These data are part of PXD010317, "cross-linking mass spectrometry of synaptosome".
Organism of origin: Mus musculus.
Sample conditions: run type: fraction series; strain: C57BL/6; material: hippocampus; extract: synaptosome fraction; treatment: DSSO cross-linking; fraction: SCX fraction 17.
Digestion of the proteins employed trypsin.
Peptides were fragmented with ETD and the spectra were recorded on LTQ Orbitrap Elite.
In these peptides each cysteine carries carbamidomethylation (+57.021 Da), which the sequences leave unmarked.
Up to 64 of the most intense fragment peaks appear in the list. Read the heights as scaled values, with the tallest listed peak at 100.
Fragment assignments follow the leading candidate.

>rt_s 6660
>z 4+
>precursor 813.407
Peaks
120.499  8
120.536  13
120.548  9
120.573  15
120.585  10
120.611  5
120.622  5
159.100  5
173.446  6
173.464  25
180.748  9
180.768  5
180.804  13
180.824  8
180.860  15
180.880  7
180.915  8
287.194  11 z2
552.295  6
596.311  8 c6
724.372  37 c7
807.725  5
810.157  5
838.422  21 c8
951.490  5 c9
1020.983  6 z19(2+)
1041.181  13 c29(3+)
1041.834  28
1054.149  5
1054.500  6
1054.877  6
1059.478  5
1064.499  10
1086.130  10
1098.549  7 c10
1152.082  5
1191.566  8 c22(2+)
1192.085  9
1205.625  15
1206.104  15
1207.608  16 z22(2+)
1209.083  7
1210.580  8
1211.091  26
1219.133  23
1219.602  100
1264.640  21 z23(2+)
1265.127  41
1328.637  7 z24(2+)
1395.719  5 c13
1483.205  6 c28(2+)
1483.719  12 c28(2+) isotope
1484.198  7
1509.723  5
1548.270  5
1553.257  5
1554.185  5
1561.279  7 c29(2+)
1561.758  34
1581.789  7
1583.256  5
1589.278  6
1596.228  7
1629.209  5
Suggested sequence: LSPSGHQNIFLSPNASPCSSPWSSPLAQRK, 90%
Formula: C142H220N42O44S
Calculated monoisotopic mass: 3249.5989 Da
Backbone bonds with an ion: 10 of 29
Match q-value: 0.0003